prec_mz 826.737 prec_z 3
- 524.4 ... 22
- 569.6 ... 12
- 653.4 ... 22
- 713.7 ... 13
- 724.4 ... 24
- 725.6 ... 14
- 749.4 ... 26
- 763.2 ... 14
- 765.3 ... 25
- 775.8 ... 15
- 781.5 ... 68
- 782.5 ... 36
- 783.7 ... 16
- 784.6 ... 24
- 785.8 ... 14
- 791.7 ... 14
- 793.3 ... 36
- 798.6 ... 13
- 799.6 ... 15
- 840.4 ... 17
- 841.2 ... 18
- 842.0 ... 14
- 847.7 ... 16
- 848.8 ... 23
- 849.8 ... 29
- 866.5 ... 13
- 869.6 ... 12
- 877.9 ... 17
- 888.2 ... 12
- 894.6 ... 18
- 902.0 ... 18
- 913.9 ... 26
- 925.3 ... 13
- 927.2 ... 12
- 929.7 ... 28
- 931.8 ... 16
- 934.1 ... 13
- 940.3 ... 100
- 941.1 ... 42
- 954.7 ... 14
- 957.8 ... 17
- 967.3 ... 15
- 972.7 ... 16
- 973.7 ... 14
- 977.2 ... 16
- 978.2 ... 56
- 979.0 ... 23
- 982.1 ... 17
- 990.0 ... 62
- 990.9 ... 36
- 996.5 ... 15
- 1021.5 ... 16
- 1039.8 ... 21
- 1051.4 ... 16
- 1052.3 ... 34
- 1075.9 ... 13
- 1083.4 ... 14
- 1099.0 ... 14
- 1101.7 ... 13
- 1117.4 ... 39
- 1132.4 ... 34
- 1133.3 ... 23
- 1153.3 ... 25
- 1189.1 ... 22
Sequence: RLLGEAQGDVEEAESLGAEFMAR [near certain, 99%]
Modifications: none; Matched intensity: 32%; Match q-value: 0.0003; Protein match: Small ribosomal subunit protein uS4 (rps4, A0A558G966); Location: 56-78; Species: Haloferax volcanii
Fragment annotation:
ion	m/z
y4	524.4
y5	653.4
y6	724.4
y7	781.5
y8	894.6
b9	940.3
b14^2	749.4
b15^2	793.3
b16^2	849.8
b19^2	978.2
b21^2	1117.4
y7 13C	782.5

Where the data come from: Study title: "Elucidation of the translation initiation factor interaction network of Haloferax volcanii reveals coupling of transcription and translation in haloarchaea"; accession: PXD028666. The sample material stems from Haloferax volcanii. Proteolysis: trypsin. Instrument: LTQ Orbitrap Velos, CID. Low-resolution MS/MS; allow 0.5 m/z on fragment masses.